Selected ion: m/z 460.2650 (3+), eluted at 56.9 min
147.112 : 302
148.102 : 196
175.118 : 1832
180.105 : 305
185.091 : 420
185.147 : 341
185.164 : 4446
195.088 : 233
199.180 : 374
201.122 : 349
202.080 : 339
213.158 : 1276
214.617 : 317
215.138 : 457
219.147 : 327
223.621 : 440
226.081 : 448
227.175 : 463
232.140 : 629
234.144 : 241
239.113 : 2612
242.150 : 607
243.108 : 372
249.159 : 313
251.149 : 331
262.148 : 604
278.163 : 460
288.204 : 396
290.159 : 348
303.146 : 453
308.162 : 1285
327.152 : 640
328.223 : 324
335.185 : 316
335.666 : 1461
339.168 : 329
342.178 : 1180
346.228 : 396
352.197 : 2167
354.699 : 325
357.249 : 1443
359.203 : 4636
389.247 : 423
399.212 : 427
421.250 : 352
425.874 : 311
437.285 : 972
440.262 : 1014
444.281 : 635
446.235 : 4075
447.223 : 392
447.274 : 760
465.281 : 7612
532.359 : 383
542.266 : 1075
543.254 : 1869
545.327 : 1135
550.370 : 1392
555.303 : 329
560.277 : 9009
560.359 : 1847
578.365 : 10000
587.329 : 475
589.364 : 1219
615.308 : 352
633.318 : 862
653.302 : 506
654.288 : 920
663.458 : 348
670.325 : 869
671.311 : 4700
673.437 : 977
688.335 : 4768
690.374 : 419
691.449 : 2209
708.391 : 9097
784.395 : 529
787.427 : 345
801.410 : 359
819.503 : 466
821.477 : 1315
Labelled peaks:
m/z 175.118: y1 +R
m/z 262.148: y2 +S
m/z 359.203: y3 +P
m/z 180.105: y3++
m/z 446.235: y4 +S
m/z 223.621: y4++
m/z 560.277: y5 +N
m/z 688.335: y6 +Q
m/z 239.113: b2 +HT
m/z 352.197: b3 +I
m/z 465.281: b4 +I
m/z 578.365: b5 +L
m/z 691.449: b6 +L
m/z 346.228: b6++
m/z 819.503: b7 +Q
m/z 342.178: y3-NH3
m/z 214.617: y4-H2O++
m/z 542.266: y5-H2O
m/z 543.254: y5-NH3
m/z 670.325: y6-H2O
m/z 671.311: y6-NH3
m/z 335.666: y6-H2O++
m/z 784.395: y7-NH3
m/z 447.274: b4-H2O
m/z 560.359: b5-H2O
m/z 673.437: b6-H2O
m/z 437.285: a4
m/z 550.370: a5
m/z 663.458: a6
m/z 185.091: internal SP
m/z 199.180: internal II-CO
m/z 202.080: internal NS
m/z 215.138: internal TI
m/z 227.175: internal II
m/z 242.150: internal LQ
m/z 243.108: internal QN
m/z 328.223: internal TII
Leading candidate: HTIILLQNSPSR
Confidence in the match: high, 99%
Could also be: none close
PTMs: none; Chemical formula: C60H103N19O18; Monoisotopic mass: 1377.7728 Da; Error: +0.2 ppm; Explained intensity: 66%; Cleavages seen: 10 of 11; Protein: Enhancer of rudimentary homolog (At5g10810, Q96319); Protein positions: 9-20; Order not fixed by the main ion series: H1-T2

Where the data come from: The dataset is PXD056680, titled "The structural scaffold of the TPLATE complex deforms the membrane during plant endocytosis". The sample derives from Arabidopsis thaliana. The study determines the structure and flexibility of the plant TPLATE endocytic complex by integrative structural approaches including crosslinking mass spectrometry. Purified TPLATE complex crosslinked with DSSO in solution, reduced, alkylated, Trypsin/LysC digested; nanoLC on 50 cm μPAC C18 column, Orbitrap Fusion Lumos data-dependent acquisition with stepped HCD. Protease used: trypsin.